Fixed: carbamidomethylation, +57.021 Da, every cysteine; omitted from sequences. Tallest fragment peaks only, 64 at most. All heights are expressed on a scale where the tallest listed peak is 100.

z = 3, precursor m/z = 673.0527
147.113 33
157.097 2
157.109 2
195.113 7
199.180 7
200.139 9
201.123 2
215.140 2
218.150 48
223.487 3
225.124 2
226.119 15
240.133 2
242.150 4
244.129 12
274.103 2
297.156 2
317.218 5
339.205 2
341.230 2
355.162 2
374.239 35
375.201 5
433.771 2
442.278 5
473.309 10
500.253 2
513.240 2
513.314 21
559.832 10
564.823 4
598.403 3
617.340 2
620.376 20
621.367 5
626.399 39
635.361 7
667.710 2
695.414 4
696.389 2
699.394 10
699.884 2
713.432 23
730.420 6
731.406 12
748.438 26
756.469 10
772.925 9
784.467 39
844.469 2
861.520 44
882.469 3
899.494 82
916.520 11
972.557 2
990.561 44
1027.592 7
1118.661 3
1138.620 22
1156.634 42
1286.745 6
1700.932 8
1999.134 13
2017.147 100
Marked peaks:
y1 147.113
y2 218.150
y3 317.218
y4 374.239
y5 473.309
y6 620.376
y7 748.438
y8 861.520
y9 990.561
y10 1118.661
y10++ 559.832
y11++ 617.340
b3 341.230
b4 442.278
b5 513.314
b6 626.399
b7 713.432
b8 784.467
b9 899.494
b10 1027.592
b11 1156.634
b12++ 635.361
b13++ 699.394
b14++ 772.925
b16 1700.932
y2-H2O 200.139
y2-NH3 201.123
y7-NH3 731.406
y9-H2O 972.557
b7-H2O 695.414
b9-NH3 882.469
b11-H2O 1138.620
a6 598.403
a8 756.469
precursor 2017.147
internal VG 157.097
internal IQ 242.150
internal DK 244.129
internal SAD 274.103
internal QFV 375.201
Top candidate: RLATALSADKEIQFVGVAK 99%
Mods: none | Calculated mass: 2016.1368 Da | Matched intensity: 88% | Bond coverage: 16 of 18 | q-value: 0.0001 | Observed mass: 2016.136 Da | Order taken from the database: R1-A3

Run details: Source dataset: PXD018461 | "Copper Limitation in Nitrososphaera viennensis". This sample is of Nitrososphaera viennensis EN76 origin. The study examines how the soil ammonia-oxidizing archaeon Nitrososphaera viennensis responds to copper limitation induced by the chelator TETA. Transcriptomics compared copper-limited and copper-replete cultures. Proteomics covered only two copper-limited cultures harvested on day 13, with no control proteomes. Sample details: strain: EN76; material: cells; treatment: copper limitation (TETA chelator); time: 13 days; extract: TRIzol protein extract. The protease here was trypsin. These spectra were measured on Q Exactive Plus. These are deconvoluted peaks, so an ion of higher charge, the precursor included, can appear at its 1+ m/z.